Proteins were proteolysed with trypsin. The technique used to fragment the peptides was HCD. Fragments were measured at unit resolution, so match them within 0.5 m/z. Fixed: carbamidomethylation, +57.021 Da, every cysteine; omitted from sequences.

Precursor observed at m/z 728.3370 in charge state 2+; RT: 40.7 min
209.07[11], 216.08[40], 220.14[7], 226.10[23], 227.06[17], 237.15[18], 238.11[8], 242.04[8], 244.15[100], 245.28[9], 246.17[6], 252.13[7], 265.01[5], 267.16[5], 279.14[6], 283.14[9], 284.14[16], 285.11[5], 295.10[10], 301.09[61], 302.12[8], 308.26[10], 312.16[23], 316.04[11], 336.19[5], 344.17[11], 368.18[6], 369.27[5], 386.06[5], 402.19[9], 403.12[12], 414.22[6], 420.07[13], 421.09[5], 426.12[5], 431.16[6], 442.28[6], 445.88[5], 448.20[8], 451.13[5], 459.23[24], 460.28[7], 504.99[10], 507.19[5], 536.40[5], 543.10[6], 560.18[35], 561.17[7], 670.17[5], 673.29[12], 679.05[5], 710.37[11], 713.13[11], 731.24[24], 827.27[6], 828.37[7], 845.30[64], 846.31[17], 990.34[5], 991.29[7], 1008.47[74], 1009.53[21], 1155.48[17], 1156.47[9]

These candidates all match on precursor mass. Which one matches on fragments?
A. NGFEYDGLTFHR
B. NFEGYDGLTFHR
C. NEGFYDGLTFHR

Choice C (NEGFYDGLTFHR).

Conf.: 99%
What each peak is: 312.16 = y2, 459.23 = y3, 560.18 = y4, 673.29 = y5, 845.30 = y7, 1008.47 = y8, 504.99 = y8^2, 1155.48 = y9, 244.15 = b2, 301.09 = b3, 448.20 = b4, 295.10 = y2-NH3, 442.28 = y3-NH3, 827.27 = y7-H2O, 828.37 = y7-NH3, 990.34 = y8-H2O, 226.10 = b2-H2O, 283.14 = b3-H2O, 284.14 = b3-NH3, 431.16 = b4-NH3, 216.08 = a2, 420.07 = a4, 460.28 = y3 13C, 561.17 = y4 13C, 846.31 = y7 13C, 1009.53 = y8 13C, 1156.47 = y9 13C